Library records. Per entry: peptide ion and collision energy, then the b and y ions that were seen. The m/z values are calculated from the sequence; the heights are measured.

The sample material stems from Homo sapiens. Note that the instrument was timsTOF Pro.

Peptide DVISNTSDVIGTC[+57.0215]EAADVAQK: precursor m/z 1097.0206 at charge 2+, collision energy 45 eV
- [445.277,571] <y4>
- [630.309,392] <b6>
- [631.341,599] <y6>
- [831.421,178] <y8>
- [832.368,407] <b8>
- [931.437,549] <b9>
- [991.451,64] <y9>
- [1044.521,999] <b10>
- [1101.542,435] <b11>
- [1149.521,514] <y11>
- [1262.604,342] <y12>

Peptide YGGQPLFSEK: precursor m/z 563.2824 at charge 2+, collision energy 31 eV
- [363.187,594] <y3>
- [406.172,364] <b4>
- [510.256,342] <y4>
- [623.340,238] <y5>
- [720.393,999] <y6>
- [848.451,241] <y7>
- [850.409,446] <b8>
- [905.473,115] <y8>
- [962.494,516] <y9>

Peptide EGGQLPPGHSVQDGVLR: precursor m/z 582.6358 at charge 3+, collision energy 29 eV
- [372.151,154] <b4>
- [444.293,60] <y4>
- [559.320,111] <y5>
- [582.810,367] <y11++>
- [631.336,999] <y12++>
- [687.378,52] <y6>
- [687.878,89] <y13++>
- [780.418,169] <y15++>
- [786.447,135] <y7>
- [873.479,81] <y8>
- [1010.538,93] <y9>
- [1067.559,46] <y10>
- [1164.612,85] <y11>
- [1261.665,98] <y12>

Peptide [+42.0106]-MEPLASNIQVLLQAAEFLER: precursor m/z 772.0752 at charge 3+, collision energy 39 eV
- [513.238,559] <b4>
- [564.314,245] <y4>
- [584.275,436] <b5>
- [595.332,863] <y10++>
- [693.357,304] <y5>
- [764.394,627] <y6>
- [898.434,272] <b8>
- [1026.492,608] <b9>
- [1076.573,999] <y9>
- [1189.658,254] <y10>
- [1238.645,272] <b11>
- [1288.726,177] <y11>

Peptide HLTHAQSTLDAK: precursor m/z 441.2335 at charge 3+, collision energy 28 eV
- [218.150,739] <y2>
- [333.177,779] <y3>
- [344.680,722] <b6++>
- [352.198,681] <b3>
- [446.261,543] <y4>
- [489.257,832] <b4>
- [547.309,549] <y5>
- [552.775,606] <b10++>
- [560.294,335] <b5>
- [592.817,768] <y11++>
- [634.341,681] <y6>
- [688.353,560] <b6>
- [762.399,999] <y7>
- [833.436,150] <y8>

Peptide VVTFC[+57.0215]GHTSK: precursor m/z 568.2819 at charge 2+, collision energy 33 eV
- [447.260,426] <b4>
- [472.251,542] <y4>
- [529.273,999] <y5>
- [689.304,801] <y6>
- [836.372,913] <y7>
- [902.419,426] <b8>
- [937.420,752] <y8>
- [1036.488,925] <y9>

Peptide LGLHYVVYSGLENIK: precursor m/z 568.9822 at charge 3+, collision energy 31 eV
- [374.240,466] <y3>
- [421.256,410] <b4>
- [503.282,230] <y4>
- [584.319,79] <b5>
- [616.366,337] <y5>
- [673.388,657] <y6>
- [683.388,393] <b6>
- [760.420,802] <y7>
- [782.456,999] <b7>
- [923.483,303] <y8>
- [945.519,354] <b8>

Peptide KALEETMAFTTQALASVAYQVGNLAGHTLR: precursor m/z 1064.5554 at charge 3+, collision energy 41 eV
- [700.376,815] <y13++>
- [711.850,699] <b13++>
- [803.397,884] <b7>
- [896.961,999] <b17++>
- [938.517,707] <y9>
- [1021.502,515] <b9>
- [1328.707,207] <y12>
- [1399.744,238] <y13>

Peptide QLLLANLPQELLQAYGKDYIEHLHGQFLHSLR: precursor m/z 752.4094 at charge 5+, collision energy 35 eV
- [242.150,551] <b2>
- [355.234,531] <b3>
- [375.235,475] <y3>
- [468.318,220] <b4>
- [479.267,503] <y8++>
- [512.294,668] <y4>
- [539.355,951] <b5>
- [547.796,682] <y9++>
- [604.338,641] <y10++>
- [625.378,703] <y5>
- [653.398,627] <b6>
- [672.868,861] <y11++>
- [737.389,806] <y12++>
- [766.482,999] <b7>
- [772.446,448] <y6>
- [793.931,593] <y13++>
- [863.535,717] <b8>
- [875.463,930] <y14++>
- [900.505,241] <y7>
- [932.976,696] <y15++>
- [957.526,475] <y8>
- [1025.535,262] <y17++>
- [1094.585,544] <y9>
- [1107.066,510] <y18++>
- [1120.636,420] <b10>
- [1142.585,613] <y19++>
- [1206.614,469] <y20++>
- [1207.652,634] <b21++>
- [1207.669,834] <y10>
- [1263.156,813] <y21++>
- [1344.728,648] <y11>
- [1448.249,434] <y24++>

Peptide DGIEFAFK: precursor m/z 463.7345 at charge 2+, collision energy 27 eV
- [294.181,28] <y2>
- [365.218,197] <y3>
- [512.287,366] <y4>
- [641.329,999] <y5>
- [754.413,289] <y6>
- [780.356,178] <b7>
- [811.435,234] <y7>

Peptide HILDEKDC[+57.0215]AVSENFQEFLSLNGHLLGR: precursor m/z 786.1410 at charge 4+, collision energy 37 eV
- [251.150,251] <b2>
- [345.224,358] <y3>
- [383.720,603] <y7++>
- [426.217,873] <b7++>
- [440.262,490] <y8++>
- [458.309,666] <y4>
- [479.261,666] <b4>
- [483.778,427] <y9++>
- [506.232,578] <b8++>
- [540.320,729] <y10++>
- [541.750,999] <b9++>
- [595.367,603] <y5>
- [608.304,905] <b5>
- [634.801,547] <b11++>
- [652.389,440] <y6>
- [678.375,654] <y12++>
- [736.399,283] <b6>
- [742.404,515] <y13++>
- [756.343,528] <b13++>
- [766.432,540] <y7>
- [815.939,502] <y14++>
- [872.960,722] <y15++>
- [879.516,591] <y8>
- [893.907,855] <b15++>
- [958.428,873] <b16++>
- [966.548,63] <y9>
- [980.997,672] <y17++>
- [1030.532,427] <y18++>
- [1031.962,540] <b17++>
- [1079.632,346] <y10>
- [1088.504,779] <b18++>
- [1181.562,289] <b10>
- [1188.562,302] <b20++>
- [1226.700,352] <y11>
- [1355.743,214] <y12>

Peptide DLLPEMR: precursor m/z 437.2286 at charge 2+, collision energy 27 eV
- [306.159,613] <y2>
- [435.202,558] <y3>
- [532.255,999] <y4>
- [645.339,748] <y5>
- [758.423,472] <y6>